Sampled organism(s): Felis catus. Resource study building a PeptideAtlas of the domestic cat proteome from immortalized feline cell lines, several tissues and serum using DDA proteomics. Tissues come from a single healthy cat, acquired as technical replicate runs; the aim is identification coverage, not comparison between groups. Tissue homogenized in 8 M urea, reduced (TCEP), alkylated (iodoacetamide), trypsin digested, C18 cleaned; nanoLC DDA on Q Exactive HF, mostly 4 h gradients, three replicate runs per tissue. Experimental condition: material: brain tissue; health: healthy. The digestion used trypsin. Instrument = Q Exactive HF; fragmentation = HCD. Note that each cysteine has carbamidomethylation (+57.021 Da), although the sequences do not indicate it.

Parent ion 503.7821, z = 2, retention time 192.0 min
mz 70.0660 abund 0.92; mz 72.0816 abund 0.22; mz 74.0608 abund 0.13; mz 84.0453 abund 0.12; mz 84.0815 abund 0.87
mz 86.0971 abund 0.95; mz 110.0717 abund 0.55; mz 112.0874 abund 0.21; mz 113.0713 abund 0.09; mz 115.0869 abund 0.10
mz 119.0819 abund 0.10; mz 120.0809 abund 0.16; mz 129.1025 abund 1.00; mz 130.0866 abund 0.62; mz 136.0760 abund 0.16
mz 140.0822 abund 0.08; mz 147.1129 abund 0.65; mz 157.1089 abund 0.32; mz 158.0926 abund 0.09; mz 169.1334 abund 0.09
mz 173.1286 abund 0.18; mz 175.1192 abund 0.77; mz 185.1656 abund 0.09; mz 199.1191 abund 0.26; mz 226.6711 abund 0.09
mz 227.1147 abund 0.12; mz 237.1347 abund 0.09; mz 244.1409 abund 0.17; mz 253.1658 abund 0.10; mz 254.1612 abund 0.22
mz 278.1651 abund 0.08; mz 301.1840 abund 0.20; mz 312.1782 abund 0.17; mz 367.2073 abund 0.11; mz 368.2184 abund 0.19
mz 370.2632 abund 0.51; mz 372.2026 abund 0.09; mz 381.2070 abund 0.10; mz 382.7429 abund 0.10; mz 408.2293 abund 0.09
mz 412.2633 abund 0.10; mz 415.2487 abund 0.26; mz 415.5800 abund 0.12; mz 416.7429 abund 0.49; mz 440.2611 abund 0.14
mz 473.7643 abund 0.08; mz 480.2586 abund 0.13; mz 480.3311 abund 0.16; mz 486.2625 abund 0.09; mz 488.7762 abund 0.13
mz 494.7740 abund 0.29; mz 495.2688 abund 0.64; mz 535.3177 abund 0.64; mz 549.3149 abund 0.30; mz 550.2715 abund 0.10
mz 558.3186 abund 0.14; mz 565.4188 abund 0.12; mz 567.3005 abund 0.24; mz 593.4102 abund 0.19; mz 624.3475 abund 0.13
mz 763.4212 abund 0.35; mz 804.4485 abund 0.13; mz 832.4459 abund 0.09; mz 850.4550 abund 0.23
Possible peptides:
1. RSPVPSHAR: 99%
Modifications: none | Chemical formula: C42H71N17O12 | Precursor error: +2.8 ppm | Matched intensity: 36% | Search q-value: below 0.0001 | Taxon: Felis catus
What each peak is: immonium P at 70.0660; y1 at 175.1192; parent-17^2 at 495.2688; immonium H at 110.0717; y7 at 763.4212; y1-18 at 157.1089; parent-18^2 at 494.7740; y5 at 567.3005; y8 at 850.4550; immonium V at 72.0816; immonium R-17 at 112.0874; b2 at 244.1409; b4 at 440.2611; a8 at 804.4485; b6 at 624.3475; b2-17 at 227.1147; y5-17 at 550.2715; b7^2 at 381.2070; b8 at 832.4459; b7-18^2 at 372.2026; y1-17 at 158.0926